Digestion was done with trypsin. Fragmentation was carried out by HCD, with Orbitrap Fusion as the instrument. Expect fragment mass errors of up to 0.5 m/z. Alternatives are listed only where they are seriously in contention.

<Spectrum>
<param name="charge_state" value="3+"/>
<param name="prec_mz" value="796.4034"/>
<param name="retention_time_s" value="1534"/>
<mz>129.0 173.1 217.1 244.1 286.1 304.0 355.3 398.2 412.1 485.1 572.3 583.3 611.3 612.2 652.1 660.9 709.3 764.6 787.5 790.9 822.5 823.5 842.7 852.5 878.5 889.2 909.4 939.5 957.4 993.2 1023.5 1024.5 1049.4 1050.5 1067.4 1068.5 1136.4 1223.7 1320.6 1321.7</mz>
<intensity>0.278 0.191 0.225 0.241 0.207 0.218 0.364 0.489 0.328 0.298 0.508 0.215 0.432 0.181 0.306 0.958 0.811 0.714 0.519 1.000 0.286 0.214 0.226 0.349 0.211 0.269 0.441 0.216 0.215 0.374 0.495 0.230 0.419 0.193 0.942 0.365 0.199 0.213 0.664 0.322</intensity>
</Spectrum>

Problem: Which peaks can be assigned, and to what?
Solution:
* 129.0 = y1-H2O
* 217.1 = b2
* 244.1 = y2
* 286.1 = b3-H2O
* 304.0 = b3
* 355.3 = y7 2+
* 398.2 = y4
* 485.1 = y5
* 572.3 = y6
* 611.3 = b6
* 660.9 = y13 2+
* 709.3 = y7
* 822.5 = y8
* 852.5 = b8
* 889.2 = y17 2+
* 909.4 = y9
* 939.5 = b9
* 957.4 = y18 2+
* 993.2 = y19 2+
* 1023.5 = y10
* 1024.5 = y10 13C
* 1049.4 = b10-H2O
* 1050.5 = b10-H2O 13C
* 1067.4 = b10
* 1068.5 = b10 13C
* 1136.4 = y11
* 1223.7 = y12
* 1320.6 = y13
* 1321.7 = y13 13C

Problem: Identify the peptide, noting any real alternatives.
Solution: SESVAHLQSQPSLNSIHSSPGPK
How sure: secure
Runners-up: none found

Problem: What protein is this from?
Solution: Kalirin (Kalrn, A2CG49), residues 1711 to 1733.

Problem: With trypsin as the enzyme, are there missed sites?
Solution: Zero missed sites.